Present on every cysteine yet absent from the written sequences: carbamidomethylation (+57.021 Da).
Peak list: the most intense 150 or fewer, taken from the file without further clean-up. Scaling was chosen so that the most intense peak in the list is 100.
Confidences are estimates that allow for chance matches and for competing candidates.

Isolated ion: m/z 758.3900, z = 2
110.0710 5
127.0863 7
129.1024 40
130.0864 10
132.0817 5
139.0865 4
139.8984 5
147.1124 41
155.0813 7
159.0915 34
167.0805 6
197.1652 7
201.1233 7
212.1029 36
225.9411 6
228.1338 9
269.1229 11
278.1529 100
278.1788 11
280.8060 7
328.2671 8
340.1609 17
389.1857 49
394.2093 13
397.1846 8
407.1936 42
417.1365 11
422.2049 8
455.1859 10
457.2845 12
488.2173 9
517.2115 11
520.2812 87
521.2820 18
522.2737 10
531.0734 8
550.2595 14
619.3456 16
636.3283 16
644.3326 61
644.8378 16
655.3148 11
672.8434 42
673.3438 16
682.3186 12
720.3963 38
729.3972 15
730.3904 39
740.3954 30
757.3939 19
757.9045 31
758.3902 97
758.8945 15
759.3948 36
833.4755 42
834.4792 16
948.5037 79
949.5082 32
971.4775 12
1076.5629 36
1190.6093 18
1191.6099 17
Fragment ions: 147.1124 [y1]; 278.1529 [y2]; 407.1936 [y3]; 520.2812 [y4]; 619.3456 [y5]; 720.3963 [y6]; 833.4755 [y7]; 948.5037 [y8]; 1076.5629 [y9]; 1190.6093 [y10]; 644.3326 [y11++]; 672.8434 [y12++]; 228.1338 [b3]; 682.3186 [b7]; 129.1024 [y1-H2O]; 130.0864 [y1-NH3]; 389.1857 [y3-H2O]; 422.2049 [b5-NH3]; 550.2595 [b6-NH3]; 127.0863 [internal GP-CO]; 155.0813 [internal GP]; 201.1233 [internal TV]; 212.1029 [internal PN]; 269.1229 [internal GPN]; 340.1609 [internal PNQ]; 397.1846 [internal GPNQ]; 455.1859 [internal PNQD]; 521.2820 [y4 isotope]; 644.8378 [y11++ isotope]; 673.3438 [y12++ isotope]; 834.4792 [y7 isotope]; 949.5082 [y8 isotope]; 1191.6099 [y10 isotope]
Shortlist:
* LGGPNQDLTVLEMK selected as M+1 (fairly high)
Modifications: none; Explained intensity: 66%; Backbone bonds with an ion: 12 of 13; Species: Homo sapiens; Residues whose order the peaks leave open: L1-G2

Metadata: Source organism: Homo sapiens. Enzyme used for proteolysis: trypsin. Fragmentation used: HCD.